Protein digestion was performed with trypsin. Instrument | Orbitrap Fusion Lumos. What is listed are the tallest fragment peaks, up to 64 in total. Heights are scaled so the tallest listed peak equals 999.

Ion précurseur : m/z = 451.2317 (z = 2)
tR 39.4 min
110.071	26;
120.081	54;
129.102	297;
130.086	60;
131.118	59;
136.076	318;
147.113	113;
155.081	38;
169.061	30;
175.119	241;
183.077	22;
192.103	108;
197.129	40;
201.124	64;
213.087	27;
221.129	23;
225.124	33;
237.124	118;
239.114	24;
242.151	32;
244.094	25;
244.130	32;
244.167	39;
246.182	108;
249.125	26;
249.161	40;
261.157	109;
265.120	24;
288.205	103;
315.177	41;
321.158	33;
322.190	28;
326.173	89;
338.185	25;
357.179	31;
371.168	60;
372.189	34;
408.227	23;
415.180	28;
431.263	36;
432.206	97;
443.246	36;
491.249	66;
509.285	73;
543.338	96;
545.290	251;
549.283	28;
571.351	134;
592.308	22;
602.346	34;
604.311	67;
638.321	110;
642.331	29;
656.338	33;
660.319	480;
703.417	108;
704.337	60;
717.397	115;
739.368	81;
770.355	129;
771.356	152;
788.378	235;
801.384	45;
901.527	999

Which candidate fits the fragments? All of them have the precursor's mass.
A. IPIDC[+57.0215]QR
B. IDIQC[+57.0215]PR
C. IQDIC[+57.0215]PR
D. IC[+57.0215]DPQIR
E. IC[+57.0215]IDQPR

Selected: C, IQDIC[+57.0215]PR.

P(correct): 0.98
Marked peaks: y1 (175.119), y3 (432.206), y4 (545.290), y5 (660.319), y6 (788.378), b2 (242.151), b3 (357.179), y3-17 (415.180), y6-17 (771.356), b2-17 (225.124)